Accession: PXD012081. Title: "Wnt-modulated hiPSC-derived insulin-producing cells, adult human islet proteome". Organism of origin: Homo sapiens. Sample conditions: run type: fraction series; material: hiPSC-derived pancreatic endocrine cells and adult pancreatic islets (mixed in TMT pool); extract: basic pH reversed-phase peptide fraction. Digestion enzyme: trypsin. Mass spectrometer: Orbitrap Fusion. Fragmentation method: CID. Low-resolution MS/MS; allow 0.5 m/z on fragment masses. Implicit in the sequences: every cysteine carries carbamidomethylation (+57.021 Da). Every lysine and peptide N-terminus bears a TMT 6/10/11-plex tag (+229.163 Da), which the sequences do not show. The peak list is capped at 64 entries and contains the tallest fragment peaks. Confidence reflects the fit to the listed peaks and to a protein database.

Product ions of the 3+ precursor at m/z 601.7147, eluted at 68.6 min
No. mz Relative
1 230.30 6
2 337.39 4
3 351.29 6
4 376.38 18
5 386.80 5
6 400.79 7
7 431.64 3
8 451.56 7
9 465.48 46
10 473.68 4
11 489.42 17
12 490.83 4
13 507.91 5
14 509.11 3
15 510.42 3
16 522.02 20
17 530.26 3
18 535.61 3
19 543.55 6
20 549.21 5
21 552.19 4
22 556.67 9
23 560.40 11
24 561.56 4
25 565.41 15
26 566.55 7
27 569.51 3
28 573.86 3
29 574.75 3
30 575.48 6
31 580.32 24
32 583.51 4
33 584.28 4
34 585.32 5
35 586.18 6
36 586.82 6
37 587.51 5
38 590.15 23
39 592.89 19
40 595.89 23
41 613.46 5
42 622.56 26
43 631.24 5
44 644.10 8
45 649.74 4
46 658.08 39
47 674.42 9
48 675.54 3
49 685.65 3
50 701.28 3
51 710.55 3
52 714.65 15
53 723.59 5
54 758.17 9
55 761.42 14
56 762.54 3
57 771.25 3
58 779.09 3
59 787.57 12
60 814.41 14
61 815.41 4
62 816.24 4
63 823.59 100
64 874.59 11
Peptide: NKVEISNAIK - very strong
Elemental formula: C72[13C]12H146N17[15N]3O22; Monoisotopic mass: 1802.1234 Da; Matched intensity: 41%; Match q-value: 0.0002; Species: Homo sapiens; Measured neutral mass: 1802.122 Da; Residues the ladder does not order: N1-E4
Assigned peaks:
y1: 376.38
b4++: 465.48
y2: 489.42
b5++: 522.02
y3: 560.40
y3 13C: 561.56
b6++: 565.41
precursor-H2O+++: 595.89
b7++: 622.56
b8++: 658.08
y4: 674.42
y4 13C: 675.54
b9++: 714.65
y5: 761.42
y5 13C: 762.54
y6: 874.59